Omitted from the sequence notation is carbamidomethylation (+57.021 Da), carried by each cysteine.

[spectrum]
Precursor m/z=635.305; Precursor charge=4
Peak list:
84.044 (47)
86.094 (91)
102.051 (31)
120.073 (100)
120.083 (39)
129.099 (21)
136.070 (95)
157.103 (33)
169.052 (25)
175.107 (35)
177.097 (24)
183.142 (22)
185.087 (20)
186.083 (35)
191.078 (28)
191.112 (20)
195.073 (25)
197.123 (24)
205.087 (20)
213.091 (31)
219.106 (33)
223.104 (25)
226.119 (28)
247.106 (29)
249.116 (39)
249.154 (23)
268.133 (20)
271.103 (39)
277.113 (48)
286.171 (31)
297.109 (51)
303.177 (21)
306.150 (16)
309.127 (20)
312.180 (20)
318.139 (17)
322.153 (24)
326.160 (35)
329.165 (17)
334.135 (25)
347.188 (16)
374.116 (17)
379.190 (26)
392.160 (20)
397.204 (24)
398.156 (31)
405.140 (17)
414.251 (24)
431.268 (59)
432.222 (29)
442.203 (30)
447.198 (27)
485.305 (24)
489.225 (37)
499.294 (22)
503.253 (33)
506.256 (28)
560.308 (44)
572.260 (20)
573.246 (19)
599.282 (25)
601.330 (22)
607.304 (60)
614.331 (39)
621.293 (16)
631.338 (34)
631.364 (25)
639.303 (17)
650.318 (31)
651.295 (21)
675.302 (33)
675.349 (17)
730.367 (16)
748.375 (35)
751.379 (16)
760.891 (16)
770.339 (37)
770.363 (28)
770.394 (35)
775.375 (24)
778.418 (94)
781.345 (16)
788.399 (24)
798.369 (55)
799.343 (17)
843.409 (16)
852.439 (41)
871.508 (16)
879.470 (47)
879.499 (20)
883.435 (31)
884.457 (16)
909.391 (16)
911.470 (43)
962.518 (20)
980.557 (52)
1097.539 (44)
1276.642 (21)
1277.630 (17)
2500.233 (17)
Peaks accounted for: {"y(3)": 431.27, "y(4)": 560.31, "y(5)": 631.36, "y(6)": 778.42, "y(7)": 879.47, "y(11)+++": 432.22, "y(18)+++": 730.37, "b(3)": 506.26, "b(5)": 798.37, "y(3)-NH3": 414.25, "y(5)-NH3": 614.33, "y(8)-H2O": 962.52, "y(11)-H2O": 1276.64, "y(11)-NH3": 1277.63, "y(11)-NH3++": 639.30, "b(3)-NH3": 489.23, "b(5)-NH3": 781.35, "a(2)": 322.15, "E-H2O immonium": 84.04, "L/I immonium": 86.09, "F immonium": 120.08}
Possible sequences:
  YWREYLEGFEGQTTFAEQRK: 0.90
Calculated mass: 2537.1975 Da
Backbone bonds with an ion: 9 of 19
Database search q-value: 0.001
Organism: Bacillus subtilis
Measured neutral mass: 2537.191 Da

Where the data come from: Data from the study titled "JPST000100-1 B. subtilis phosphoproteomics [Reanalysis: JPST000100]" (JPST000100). The sample was obtained from Bacillus subtilis. Digestion: trypsin. MS used: TripleTOF 5600.